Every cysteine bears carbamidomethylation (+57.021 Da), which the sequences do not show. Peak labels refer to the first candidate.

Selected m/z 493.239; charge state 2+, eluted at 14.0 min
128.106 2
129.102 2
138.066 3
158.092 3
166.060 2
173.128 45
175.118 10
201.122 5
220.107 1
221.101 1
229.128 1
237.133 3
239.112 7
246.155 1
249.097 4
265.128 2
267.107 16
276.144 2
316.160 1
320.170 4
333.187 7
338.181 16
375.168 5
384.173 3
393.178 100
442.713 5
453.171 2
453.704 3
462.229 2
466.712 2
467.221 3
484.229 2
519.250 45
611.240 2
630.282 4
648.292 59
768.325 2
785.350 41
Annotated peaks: 158.092 y1-17; 173.128 a2; 175.118 y1; 201.122 b2; 229.128 y2-17; 237.133 internal-VH; 239.112 internal-HE-28; 246.155 y2; 249.097 internal-HE-18; 267.107 internal-HE; 316.160 y3-17; 320.170 b3-18; 333.187 y3; 338.181 b3; 384.173 y7-18^2; 393.178 y7^2; 442.713 y8^2; 453.171 internal-HEGE; 462.229 y4; 467.221 b4; 484.229 precursor-18^2; 519.250 y5; 630.282 y6-18; 648.292 y6; 768.325 y7-17; 785.350 y7
Possible sequences:
* TVHEGESAR (99%)
PTMs: none
Intensity explained: 94%
Peptide ends: one end was not made by the enzyme
Residues whose order the peaks leave open: none

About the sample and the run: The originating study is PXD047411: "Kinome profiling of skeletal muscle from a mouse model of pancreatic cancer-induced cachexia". The sample was prepared from Mus musculus. Quadriceps lysate (1 mg protein) enriched on multiplexed kinase inhibitor beads, then reduced, alkylated and digested with trypsin; C18 cleanup; nanoLC C18 120-min gradient; Orbitrap data-dependent acquisition with HCD. The sample: strain: C57BL/6J; material: quadriceps muscle; extract: multiplexed kinase inhibitor bead enrichment. Cleaved with trypsin. Spectra were acquired by HCD fragmentation; the instrument was Q Exactive HF.